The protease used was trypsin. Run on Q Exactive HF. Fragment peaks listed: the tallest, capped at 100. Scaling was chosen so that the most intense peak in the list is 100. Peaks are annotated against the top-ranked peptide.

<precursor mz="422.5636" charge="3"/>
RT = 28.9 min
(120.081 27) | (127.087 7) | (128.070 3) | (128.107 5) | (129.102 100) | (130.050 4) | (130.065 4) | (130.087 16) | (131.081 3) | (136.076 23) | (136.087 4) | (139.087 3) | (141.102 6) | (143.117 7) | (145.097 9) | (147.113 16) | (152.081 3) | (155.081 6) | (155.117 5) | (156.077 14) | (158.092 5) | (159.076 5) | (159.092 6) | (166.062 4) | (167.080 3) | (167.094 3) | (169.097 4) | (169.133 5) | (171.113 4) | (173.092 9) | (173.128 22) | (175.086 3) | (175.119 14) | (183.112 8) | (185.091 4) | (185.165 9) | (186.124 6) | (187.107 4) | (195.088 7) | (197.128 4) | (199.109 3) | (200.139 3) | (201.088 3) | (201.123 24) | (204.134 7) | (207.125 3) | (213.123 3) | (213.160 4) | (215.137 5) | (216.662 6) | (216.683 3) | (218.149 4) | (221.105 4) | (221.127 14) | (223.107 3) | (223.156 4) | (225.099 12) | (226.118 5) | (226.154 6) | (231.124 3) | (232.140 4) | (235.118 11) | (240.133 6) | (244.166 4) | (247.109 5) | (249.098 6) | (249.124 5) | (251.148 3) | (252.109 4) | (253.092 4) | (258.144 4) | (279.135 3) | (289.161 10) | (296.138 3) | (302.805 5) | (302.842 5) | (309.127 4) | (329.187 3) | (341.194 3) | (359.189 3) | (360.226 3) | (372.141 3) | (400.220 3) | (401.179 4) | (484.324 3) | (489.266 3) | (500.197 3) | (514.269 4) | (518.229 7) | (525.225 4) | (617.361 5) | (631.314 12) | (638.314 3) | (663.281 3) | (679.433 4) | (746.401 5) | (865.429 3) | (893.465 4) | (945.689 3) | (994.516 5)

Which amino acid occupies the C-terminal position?
Lysine (K).

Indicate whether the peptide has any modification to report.
The answer is no.

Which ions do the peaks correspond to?
147.113 (y1), 218.149 (y2), 145.097 (y3 2+), 360.226 (y4), 489.266 (y5), 617.361 (y6), 746.401 (y7), 893.465 (y8), 994.516 (y9), 173.092 (b2), 129.102 (y1-H2O), 130.087 (y1-NH3), 200.139 (y2-H2O), 201.123 (y2-NH3), 155.081 (b2-H2O), 631.314 (b6-H2O), 244.166 (a3), 400.220 (int(KEAA)), 120.081 (F immonium)

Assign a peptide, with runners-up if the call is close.
1) ATVTFEKEAAAK [confident, 99%]

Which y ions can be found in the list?
y1, y2, y3, y4, y5, y6, y7, y8 and y9.

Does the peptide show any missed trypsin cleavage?
Count: 1. Location: after K7.

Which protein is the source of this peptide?
Inositol oxygenase 1 (An16g05020, A0A254U462, Aspergillus niger), residues 49 to 60; number of other genes with the same peptide: 5.